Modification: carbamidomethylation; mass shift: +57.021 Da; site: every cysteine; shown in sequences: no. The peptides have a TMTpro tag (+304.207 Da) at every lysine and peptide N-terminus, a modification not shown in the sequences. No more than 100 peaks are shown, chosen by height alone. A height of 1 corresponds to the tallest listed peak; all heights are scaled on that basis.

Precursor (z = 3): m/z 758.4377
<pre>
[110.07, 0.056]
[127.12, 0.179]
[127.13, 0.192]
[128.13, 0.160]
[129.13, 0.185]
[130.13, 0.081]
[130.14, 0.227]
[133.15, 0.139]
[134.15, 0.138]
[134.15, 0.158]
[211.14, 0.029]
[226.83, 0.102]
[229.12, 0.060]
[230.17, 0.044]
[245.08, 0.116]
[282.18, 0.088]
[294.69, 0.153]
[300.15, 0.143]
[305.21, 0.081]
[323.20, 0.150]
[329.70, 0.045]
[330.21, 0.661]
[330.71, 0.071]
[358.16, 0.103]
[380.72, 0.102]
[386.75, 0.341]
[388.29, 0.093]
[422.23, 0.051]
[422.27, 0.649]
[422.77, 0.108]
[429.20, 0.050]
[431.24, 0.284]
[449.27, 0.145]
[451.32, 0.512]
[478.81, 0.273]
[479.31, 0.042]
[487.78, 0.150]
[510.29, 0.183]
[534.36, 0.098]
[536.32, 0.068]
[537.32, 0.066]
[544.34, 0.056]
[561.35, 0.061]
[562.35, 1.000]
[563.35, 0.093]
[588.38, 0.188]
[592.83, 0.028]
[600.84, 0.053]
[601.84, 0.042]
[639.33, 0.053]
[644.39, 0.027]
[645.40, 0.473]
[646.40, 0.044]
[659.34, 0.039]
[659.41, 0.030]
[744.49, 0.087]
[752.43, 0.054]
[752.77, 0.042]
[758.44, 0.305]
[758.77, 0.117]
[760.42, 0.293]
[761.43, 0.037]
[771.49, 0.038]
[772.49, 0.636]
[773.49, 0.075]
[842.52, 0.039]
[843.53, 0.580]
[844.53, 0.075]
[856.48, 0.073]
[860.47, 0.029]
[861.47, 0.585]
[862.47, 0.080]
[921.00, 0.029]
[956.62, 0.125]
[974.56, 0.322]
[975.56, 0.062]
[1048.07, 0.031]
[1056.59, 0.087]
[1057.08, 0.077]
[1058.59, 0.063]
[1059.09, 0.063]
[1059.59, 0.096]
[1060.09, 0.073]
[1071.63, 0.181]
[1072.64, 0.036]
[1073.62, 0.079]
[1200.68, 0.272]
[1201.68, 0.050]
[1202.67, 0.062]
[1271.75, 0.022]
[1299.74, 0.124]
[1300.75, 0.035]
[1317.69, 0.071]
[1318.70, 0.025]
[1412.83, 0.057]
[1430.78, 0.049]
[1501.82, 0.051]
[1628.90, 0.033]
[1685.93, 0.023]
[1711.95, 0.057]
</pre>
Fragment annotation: y1+ 451.32, y2+ 588.38, y2++ 294.69, y3+ 645.40, y3++ 323.20, y4+ 760.42, y4++ 380.72, y5+ 861.47, y5++ 431.24, y6+ 974.56, y6++ 487.78, y7+ 1073.62, y7++ 537.32, y8+ 1202.67, y8++ 601.84, y9+ 1317.69, y10+ 1430.78, y11+ 1501.82, y13+ 1711.95, y13++ 856.48, b2+ 449.27, b3+ 562.35, b4+ 659.41, b5+ 772.49, b6+ 843.53, b8+ 1071.63, b9+ 1200.68, b10+ 1299.74, b11+ 1412.83, b13+ 1628.90, b14+ 1685.93, y5-H2O++ 422.23, y8-H2O++ 592.83, b3-H2O+ 544.34, a3+ 534.36, a5+ 744.49, a10+ 1271.75, parent-H2O+++ 752.43, parent+++ 758.44, internal-LP 211.14, internal-LD 229.12, internal-DE 245.08, internal-PIA 282.18, internal-ALD 300.15, internal-LDE 358.16, internal-ALDE 429.20, internal-PIALD 510.29, internal-PIALDE 639.33, Imm-H 110.07, cleaved tag 305.21, tag reporter 127.12, tag reporter 127.13, tag reporter 128.13, tag reporter 129.13, tag reporter 130.13, tag reporter 130.14, tag reporter 133.15, tag reporter 134.15, tag reporter 134.15, b3+ iso1 563.35, y3+ iso1 646.40, parent-H2O+++ iso1 752.77, parent+++ iso1 758.77, y4+ iso1 761.43, b5+ iso1 773.49, b6+ iso1 844.53, y5+ iso1 862.47, y6+ iso1 975.56, b8+ iso1 1072.64, b9+ iso1 1201.68, b10+ iso1 1300.75, y9+ iso1 1318.70
Best hit: GSLPIALDEVITDGHK
Chance of being right: 99%
Mods: only the fixed ones
Elemental formula: C89[13C]14H171N21[15N]4O31
Error: -0.5 ppm
Cleavages seen: 14 of 15
Order taken from the database: G1-S2

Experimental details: Protein cleavage by trypsin. The data come from Orbitrap Fusion Lumos.